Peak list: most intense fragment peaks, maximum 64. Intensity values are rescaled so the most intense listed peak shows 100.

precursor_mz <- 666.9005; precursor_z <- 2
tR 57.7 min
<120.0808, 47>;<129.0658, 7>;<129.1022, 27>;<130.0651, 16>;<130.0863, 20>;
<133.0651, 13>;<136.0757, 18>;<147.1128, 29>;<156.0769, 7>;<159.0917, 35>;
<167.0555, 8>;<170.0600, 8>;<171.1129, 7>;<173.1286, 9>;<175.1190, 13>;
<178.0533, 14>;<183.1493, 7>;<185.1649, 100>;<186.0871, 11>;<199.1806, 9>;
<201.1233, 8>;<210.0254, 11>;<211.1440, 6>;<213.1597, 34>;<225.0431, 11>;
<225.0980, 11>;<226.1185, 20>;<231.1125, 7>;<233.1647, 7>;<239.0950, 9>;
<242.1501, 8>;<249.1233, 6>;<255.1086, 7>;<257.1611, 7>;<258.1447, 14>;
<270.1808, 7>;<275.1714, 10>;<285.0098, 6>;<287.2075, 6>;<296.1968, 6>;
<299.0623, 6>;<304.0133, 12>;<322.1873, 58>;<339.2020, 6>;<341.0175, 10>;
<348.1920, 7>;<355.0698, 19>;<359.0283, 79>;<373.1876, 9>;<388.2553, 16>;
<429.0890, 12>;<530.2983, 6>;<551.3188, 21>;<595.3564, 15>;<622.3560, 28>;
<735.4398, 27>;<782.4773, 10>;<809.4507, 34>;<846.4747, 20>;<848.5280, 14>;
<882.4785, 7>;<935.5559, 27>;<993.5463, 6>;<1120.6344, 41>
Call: LVGQSIIAYLQK (almost certain)
Modifications: none; Elemental formula: C62H105N15O17; Calculated monoisotopic mass: 1331.7813 Da; Error: +3.9 ppm; Intensity explained: 42%; Backbone bonds with an ion: 10 of 11; Protein match: Coatomer subunit alpha (COPA, P53621); Species: Homo sapiens; Measured neutral mass: 1331.786 Da; Order not shown by the fragments: L1-V2
Annotated peaks:
| m/z | ion |
|---|---|
| 129.1022 | y1-H2O |
| 130.0863 | y1-NH3 |
| 136.0757 | Y immonium |
| 147.1128 | y1 |
| 185.1649 | a2 |
| 213.1597 | b2 |
| 257.1611 | y2-H2O |
| 258.1447 | y2-NH3 |
| 270.1808 | b3 |
| 275.1714 | y2 |
| 348.1920 | int. IAY |
| 388.2553 | y3 |
| 551.3188 | y4 |
| 622.3560 | y5 |
| 735.4398 | y6 |
| 782.4773 | b8 |
| 848.5280 | y7 |
| 935.5559 | y8 |
| 1120.6344 | y10 |

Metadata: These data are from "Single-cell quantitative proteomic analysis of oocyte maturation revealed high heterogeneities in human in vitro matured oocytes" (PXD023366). Sampled organism(s): Homo sapiens. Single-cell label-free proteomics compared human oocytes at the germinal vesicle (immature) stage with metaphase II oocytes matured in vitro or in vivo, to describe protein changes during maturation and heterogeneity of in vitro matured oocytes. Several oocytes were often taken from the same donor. Single oocytes lysed in RapiGest, reduced with DTT, alkylated with iodoacetamide, digested with trypsin, desalted on StageTips; label-free LC-MS/MS on a Q Exactive HF. Sample details: material: oocyte (single cell); time: germinal vesicle stage; treatment: none (immature). Enzyme: trypsin. For these measurements the instrument was Q Exactive HF and fragmentation was done by HCD.